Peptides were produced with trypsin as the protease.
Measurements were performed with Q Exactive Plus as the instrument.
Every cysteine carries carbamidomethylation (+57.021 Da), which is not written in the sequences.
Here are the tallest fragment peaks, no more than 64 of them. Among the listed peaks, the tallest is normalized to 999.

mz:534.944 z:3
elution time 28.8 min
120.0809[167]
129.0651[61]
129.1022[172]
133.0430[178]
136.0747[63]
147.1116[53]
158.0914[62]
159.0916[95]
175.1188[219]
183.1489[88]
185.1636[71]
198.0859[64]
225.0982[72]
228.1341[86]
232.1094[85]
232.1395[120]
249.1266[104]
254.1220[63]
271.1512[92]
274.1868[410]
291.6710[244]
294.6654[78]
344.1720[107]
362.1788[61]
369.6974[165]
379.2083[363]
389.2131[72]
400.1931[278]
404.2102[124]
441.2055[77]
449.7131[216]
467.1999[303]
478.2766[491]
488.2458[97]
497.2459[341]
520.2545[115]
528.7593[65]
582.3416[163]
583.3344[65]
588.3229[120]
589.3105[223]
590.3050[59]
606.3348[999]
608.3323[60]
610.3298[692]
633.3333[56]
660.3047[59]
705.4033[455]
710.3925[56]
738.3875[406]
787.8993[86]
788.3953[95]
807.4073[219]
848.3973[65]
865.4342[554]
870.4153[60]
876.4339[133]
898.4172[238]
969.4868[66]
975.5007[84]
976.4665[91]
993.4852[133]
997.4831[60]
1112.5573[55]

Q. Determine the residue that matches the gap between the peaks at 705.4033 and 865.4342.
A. The gap is 160.0309, which matches cysteine (C) with carbamidomethylation, residue mass 160.0306.

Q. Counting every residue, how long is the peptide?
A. Residues: 13.

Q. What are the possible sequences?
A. NREPIQCVQVFGR (0.99)

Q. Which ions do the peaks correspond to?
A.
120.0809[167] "F immonium"
129.0651[61] "none"
129.1022[172] "none"
133.0430[178] "C(cam) immonium"
136.0747[63] "none"
147.1116[53] "none"
158.0914[62] "y1-17"
159.0916[95] "none"
175.1188[219] "y1"
183.1489[88] "none"
185.1636[71] "none"
198.0859[64] "none"
225.0982[72] "none"
228.1341[86] "internal-VQ"
232.1094[85] "none"
232.1395[120] "y2"
249.1266[104] "b4^2"
254.1220[63] "b2-17"
271.1512[92] "b2"
274.1868[410] "none"
291.6710[244] "none"
294.6654[78] "none"
344.1720[107] "none"
362.1788[61] "y3-17"
369.6974[165] "b6^2"
379.2083[363] "y3"
389.2131[72] "none"
400.1931[278] "b3"
404.2102[124] "none"
441.2055[77] "none"
449.7131[216] "b7^2"
467.1999[303] "none"
478.2766[491] "y4"
488.2458[97] "none"
497.2459[341] "b4"
520.2545[115] "none"
528.7593[65] "none"
582.3416[163] "none"
583.3344[65] "none"
588.3229[120] "none"
589.3105[223] "y5-17"
590.3050[59] "none"
606.3348[999] "y5"
608.3323[60] "none"
610.3298[692] "b5"
633.3333[56] "none"
660.3047[59] "none"
705.4033[455] "y6"
710.3925[56] "a6"
738.3875[406] "b6"
787.8993[86] "none"
788.3953[95] "none"
807.4073[219] "none"
848.3973[65] "none"
865.4342[554] "y7"
870.4153[60] "none"
876.4339[133] "none"
898.4172[238] "b7"
969.4868[66] "a8"
975.5007[84] "none"
976.4665[91] "y8-17"
993.4852[133] "y8"
997.4831[60] "b8"
1112.5573[55] "none"